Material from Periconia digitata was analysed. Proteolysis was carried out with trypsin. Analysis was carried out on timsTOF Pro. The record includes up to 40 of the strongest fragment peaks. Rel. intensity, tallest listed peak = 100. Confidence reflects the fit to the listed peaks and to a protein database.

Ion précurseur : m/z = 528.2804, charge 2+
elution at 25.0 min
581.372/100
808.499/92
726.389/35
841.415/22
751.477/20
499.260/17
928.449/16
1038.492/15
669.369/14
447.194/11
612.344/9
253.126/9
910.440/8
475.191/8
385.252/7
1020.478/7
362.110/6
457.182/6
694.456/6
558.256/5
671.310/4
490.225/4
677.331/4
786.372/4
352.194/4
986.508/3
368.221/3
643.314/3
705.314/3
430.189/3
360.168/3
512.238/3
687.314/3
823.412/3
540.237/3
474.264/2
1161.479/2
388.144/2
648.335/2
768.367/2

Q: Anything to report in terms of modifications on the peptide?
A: Yes; carbamidomethylation on C2.

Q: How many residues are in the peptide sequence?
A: The peptide has 10 residues.

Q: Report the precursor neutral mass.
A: First m/z − 1.00728, then × 2: 1054.546 Da.

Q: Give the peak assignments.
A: [(385.252, "y3"), (581.372, "y5"), (694.456, "y6"), (751.477, "y7"), (808.499, "y8"), (362.110, "b4"), (475.191, "b5"), (671.310, "b7"), (768.367, "b8"), (368.221, "y3-17"), (457.182, "b5-18"), (643.314, "a7")]

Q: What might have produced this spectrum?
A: SC[Carbamidomethyl]GGLPVPIR, probability 99%

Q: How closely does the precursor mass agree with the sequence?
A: m/z (calc) = 528.2870; error = -12.4 ppm.

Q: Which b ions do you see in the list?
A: b4, b5, b7 and b8.

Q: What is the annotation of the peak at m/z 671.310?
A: Ion: b7. m/z: 671.310. Corresponds to the first 7 residues (SCGGLPV), charge 1+.

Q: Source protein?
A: Uncharacterized protein (PDIGIT_LOCUS7240, A0A9W4UDH1), residues 137 to 146.